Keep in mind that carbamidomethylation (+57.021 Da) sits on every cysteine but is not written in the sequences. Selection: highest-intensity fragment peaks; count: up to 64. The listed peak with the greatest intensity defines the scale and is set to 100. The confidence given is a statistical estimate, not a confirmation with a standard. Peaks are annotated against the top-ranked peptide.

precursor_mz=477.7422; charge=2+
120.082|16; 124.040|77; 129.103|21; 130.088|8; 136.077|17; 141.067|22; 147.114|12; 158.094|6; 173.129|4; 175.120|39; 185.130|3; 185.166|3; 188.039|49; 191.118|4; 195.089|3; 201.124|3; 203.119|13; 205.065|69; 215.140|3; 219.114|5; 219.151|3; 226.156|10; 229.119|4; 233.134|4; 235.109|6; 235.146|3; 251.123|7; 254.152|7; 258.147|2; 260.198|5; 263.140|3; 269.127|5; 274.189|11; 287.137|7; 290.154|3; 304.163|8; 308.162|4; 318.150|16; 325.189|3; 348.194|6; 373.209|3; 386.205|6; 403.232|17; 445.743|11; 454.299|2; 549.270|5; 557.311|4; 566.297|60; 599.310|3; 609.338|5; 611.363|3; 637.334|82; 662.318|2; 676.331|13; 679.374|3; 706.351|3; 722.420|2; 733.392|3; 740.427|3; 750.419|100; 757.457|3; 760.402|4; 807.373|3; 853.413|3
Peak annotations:
m/z 136.077: imm. Y
m/z 141.067: b2-CH4SO
m/z 158.094: y1-NH3
m/z 175.120: y1
m/z 185.130: int. LA
m/z 201.124: int. VE-CO
m/z 205.065: b2
m/z 229.119: int. VE
m/z 235.109: int. AY
m/z 235.146: int. YV-CO
m/z 254.152: b3-CH4SO
m/z 263.140: int. YV
m/z 287.137: y2-NH3
m/z 290.154: a3
m/z 304.163: y2
m/z 318.150: b3
m/z 325.189: b4-CH4SO
m/z 348.194: int. LAY
m/z 386.205: y3-NH3
m/z 403.232: y3
m/z 445.743: precursor-CH4SO^2
m/z 549.270: y4-NH3
m/z 566.297: y4
m/z 637.334: y5
m/z 733.392: y6-NH3
m/z 750.419: y6
Possible peptides:
* GM[Oxidation]LAYVER - 99%
Modified residues: oxidation on M2 | Chemical formula: C41H67N11O13S | Precursor mass error: +6.1 ppm | Bond coverage: 6 of 7 | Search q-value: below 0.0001 | Order not fixed by the main ion series: G1-M2

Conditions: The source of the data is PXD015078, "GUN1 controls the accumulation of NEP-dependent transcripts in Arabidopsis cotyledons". Sample species: Arabidopsis thaliana. The sample: strain: Col-0; genotype: wild type; material: seedlings (cotyledons); treatment: lincomycin; time: 6 days after sowing; extract: soluble protein fraction. The digest was prepared with trypsin. The instrument used was Q Exactive.